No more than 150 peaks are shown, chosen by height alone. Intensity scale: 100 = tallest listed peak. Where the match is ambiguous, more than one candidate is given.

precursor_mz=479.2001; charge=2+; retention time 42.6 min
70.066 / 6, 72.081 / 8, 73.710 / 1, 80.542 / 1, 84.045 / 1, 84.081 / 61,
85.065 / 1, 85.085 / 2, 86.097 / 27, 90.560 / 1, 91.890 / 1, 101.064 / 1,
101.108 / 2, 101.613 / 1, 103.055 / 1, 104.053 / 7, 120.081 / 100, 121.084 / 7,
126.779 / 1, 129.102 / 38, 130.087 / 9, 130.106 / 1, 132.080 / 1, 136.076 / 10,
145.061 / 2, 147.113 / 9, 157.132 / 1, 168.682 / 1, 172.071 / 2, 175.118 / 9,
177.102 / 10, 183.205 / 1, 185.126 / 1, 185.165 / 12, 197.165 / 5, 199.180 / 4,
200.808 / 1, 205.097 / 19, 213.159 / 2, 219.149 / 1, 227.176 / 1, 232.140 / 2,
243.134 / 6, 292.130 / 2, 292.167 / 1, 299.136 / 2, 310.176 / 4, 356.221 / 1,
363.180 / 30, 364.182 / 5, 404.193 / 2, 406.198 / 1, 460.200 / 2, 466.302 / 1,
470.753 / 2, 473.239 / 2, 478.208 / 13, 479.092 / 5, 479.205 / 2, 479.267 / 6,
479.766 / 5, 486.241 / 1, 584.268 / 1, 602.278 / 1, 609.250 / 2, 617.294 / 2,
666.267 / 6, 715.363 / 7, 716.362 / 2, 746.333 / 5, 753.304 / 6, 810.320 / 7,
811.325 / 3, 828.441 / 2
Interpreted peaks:
y1+: 175.118
y2+: 232.140
y3+: 363.180
y5+: 609.250
y6+: 666.267
y7+: 753.304
y8+: 810.320
b2+: 205.097
b3+: 292.130
y4-H2O+: 460.200
a2+: 177.102
internal-GS: 145.061
Imm-M: 104.053
Imm-F: 120.081
Imm-F M+1: 121.084
y3+ M+1: 364.182
y8+ M+1: 811.325
Match: FGSGMN(deam)MGR
Estimated probability: 99%
Modified residues: deamidation on N6
Molecular formula: C38H60N12O13S2
Mass error: +1.3 ppm
Share of listed intensity explained: 43%
Bonds covered: 7 of 8
Protein: Heterogeneous nuclear ribonucleoprotein M (HNRNPM, P52272)
Residues: 363-371
Species: Homo sapiens
Measured neutral mass: 956.386 Da
Residues whose order the peaks leave open: M5-N6

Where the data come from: organism=Homo sapiens. Recorded for this sample: material: cultured cells; fraction: HILIC fraction 9. Peptides were produced with trypsin as the protease. Frag. method: HCD.